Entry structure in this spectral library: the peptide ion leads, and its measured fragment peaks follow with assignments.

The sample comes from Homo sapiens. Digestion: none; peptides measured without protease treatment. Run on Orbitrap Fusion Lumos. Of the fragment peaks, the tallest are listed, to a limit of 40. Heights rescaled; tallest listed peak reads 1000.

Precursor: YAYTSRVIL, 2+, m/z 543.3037
120.081 25
132.102 43 y1
136.076 527 immonium Y
191.117 18
207.113 390 a2
235.107 199 b2
237.124 20
245.186 17 y2
398.170 10 b3
421.213 11 b7++
463.758 11
487.273 39
500.355 20 y4
508.250 11 internal YTSR
579.325 10
587.386 157 y5
607.320 59
688.435 424 y6
692.411 13
720.403 73
742.350 72 b6
752.419 13
791.439 19
813.424 103 a7
833.490 43 y7-H2O
841.417 155 b7
851.497 1000 y7
904.525 20 y8-H2O
922.535 385 y8
926.506 14 a8
932.516 16
954.502 53 b8
Chance of being right: 99%

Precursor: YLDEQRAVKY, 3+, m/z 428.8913
119.049 49
129.102 388
136.076 1000 immonium Y
147.044 38
165.055 50
182.081 96 y1
217.082 32
229.118 28 internal LD
249.159 337 a2
277.154 33 b2
293.149 32 y2-NH3
310.175 133 y2
495.753 27 y8-H2O++
529.236 30 internal DEQR
566.301 28
583.366 74
584.314 42
600.272 104
636.382 26 y5
671.346 173
699.341 406
712.410 58
713.352 52
716.369 33
764.440 143 y6
784.430 117
812.425 289
827.436 234
845.446 150
875.473 74 y7-H2O
893.481 180 y7
940.520 82
958.528 85
962.501 26
991.487 95 y8-NH3
1008.508 688 y8
1075.589 29 a9
1085.572 25 b9-H2O
1103.582 55 b9
1121.592 467 y9
Chance of being right: 99%

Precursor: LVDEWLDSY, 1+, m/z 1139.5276
129.102 102
159.091 996 immonium W
182.081 109 y1
185.164 364 a2
187.086 96
213.159 328 b2
245.076 629
269.112 152 y2
272.175 450
288.134 96
298.117 193
300.170 276
316.128 224
316.148 107 internal LDS
326.222 229
328.185 614 b3
344.144 291 internal VDE
354.217 165
358.161 115
394.197 108
398.169 199
413.145 114 internal DEW-H2O
415.195 177 internal WLD
429.234 196 a4
431.155 1000 internal DEW
457.228 405 b4
469.244 164
502.228 148 internal WLDS
525.292 146
530.222 129 internal VDEW
544.237 428 internal DEWL
598.288 126
615.312 280 a5
643.306 334 b5
661.330 107
756.389 151 b6
955.712 104
976.504 158
1054.733 139
1117.558 97
Chance of being right: 99%

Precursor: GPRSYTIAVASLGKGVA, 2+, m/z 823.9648
129.102 39
186.123 28
325.186 13
374.239 34 y4
394.208 34
431.260 42 y5
493.276 54
499.286 40
504.831 11
520.283 12
522.268 16
543.290 12 b11-H2O++
564.313 131
596.339 161
643.362 11
653.361 132
674.358 14
692.372 122
770.433 14 b16-H2O++
846.444 43 b8
945.513 86 b9
1016.548 63 b10
1085.567 19 b11-H2O
1103.580 61 b11
1216.664 141 b12
1239.304 13
1273.682 132 b13
1440.792 102 b15-H2O
1458.805 213 b15
1529.877 129 a16
1557.871 318 b16
1628.908 96
1646.925 1000 precursor
Chance of being right: 98%

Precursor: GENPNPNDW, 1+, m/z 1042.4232
167.081 76
184.108 132 internal NP-CO
187.071 75 b2
195.076 114
212.103 816 internal NP
229.129 45
230.076 95 internal ND
292.093 81
301.113 101 b3
309.119 106
310.103 57
320.123 63 y2
326.145 71 internal NPN
327.129 601 internal PND
345.139 83
381.140 54 b4-NH3
398.167 117 b4
434.167 72 y3
441.171 55 internal NPND
450.162 66
468.187 115
478.156 48
485.214 49
495.181 185 b5-NH3
513.210 57 y4-H2O
514.193 252 y4-NH3
531.218 1000 y4
538.224 108 internal PNPND
628.237 55 y5-NH3
645.263 68 y5
742.316 108 y6
817.373 45
821.310 55 b8-NH3
868.197 53
891.618 54
936.731 46
975.578 54
1008.244 58
1010.441 47
1022.958 49
Chance of being right: 99%